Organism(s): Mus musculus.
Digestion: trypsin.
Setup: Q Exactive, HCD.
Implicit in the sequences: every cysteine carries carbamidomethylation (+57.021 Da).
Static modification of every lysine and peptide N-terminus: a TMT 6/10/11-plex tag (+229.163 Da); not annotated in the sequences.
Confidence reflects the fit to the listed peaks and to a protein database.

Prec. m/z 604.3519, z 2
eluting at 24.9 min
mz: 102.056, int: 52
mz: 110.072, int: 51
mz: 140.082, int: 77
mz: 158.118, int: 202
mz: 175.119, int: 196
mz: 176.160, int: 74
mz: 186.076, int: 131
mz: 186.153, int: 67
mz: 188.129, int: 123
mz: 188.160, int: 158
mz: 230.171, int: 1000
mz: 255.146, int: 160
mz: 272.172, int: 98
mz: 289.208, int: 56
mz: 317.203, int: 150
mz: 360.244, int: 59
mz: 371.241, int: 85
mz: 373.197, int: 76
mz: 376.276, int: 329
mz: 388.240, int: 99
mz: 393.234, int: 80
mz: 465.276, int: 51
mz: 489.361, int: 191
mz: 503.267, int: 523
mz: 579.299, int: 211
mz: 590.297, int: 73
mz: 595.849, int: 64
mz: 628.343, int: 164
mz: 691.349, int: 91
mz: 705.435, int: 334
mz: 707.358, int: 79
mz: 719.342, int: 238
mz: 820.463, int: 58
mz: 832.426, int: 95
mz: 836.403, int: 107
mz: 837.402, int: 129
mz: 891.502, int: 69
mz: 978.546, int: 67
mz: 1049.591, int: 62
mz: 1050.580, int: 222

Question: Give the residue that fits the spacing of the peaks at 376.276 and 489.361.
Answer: The gap is 113.085, which matches leucine or isoleucine (L/I), residue mass 113.084.

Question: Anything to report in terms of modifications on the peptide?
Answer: Modifications to report: none.

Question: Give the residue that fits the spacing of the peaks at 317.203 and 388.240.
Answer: The spacing comes out at 71.037. That corresponds to alanine (A), residue mass 71.037.

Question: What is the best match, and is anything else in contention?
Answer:
1. SADSELK 0.99

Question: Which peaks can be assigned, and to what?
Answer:
- cleaved tag, 230.171
- b3, 503.267
- y4, 705.435
- y1, 376.276
- b5, 719.342
- y2, 489.361
- b1, 317.203
- b2, 388.240
- b6, 832.426
- a5, 691.349
- b4, 590.297
- y6, 891.502
- a2, 360.244
- y5, 820.463
- a1, 289.208
- immonium E, 102.056

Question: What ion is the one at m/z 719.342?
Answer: m/z 719.342 is assigned as b5, that is, the first 5 residues (SADSE), charge 1+.

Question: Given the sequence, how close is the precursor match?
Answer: Theoretical m/z = 604.3504, thus error = +2.6 ppm.

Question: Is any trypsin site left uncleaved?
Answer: Missed sites: 0.